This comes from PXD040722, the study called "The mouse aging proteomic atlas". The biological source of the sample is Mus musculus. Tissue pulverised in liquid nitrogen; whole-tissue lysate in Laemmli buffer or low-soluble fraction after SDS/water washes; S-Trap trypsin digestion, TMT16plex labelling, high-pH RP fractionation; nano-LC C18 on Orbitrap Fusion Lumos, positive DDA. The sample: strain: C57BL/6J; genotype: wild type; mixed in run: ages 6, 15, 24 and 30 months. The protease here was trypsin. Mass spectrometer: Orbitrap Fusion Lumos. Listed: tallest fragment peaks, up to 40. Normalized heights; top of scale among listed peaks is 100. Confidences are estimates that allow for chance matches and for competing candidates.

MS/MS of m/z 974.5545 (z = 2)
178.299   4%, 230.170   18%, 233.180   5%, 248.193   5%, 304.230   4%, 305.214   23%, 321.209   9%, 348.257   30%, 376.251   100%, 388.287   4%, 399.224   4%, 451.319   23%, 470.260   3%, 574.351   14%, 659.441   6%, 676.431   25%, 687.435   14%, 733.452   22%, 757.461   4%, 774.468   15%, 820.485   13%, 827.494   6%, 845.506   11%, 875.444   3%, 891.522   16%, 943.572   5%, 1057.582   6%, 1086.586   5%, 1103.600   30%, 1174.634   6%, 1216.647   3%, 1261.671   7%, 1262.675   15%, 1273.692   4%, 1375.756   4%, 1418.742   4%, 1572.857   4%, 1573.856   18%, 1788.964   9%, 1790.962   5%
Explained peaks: y1 (451.319) | y3 (676.431) | y4 (733.452) | y5 (820.485) | y6 (891.522) | y8 (1103.600) | y9 (1174.634) | y10 (1261.671) | y13 (1572.857) | b1 (376.251) | b3 (574.351) | b4 (687.435) | b5 (774.468) | b6 (845.506) | b8 (1057.582) | b6-H2O (827.494) | a1 (348.257) | a4 (659.441) | internal PTIS (399.224) | internal PTISA (470.260) | tag ion (305.214)
Candidates:
1) [+304.2071]-APTISAPDASGPQK[+304.2071] - near certain, 99%
Formula: C73[13C]14H144N18[15N]4O27 | Error: +1.1 ppm | Explained intensity: 74% | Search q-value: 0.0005 | Organism: Mus musculus | Measured neutral mass: 1947.094 Da | Termini: one end was not made by the enzyme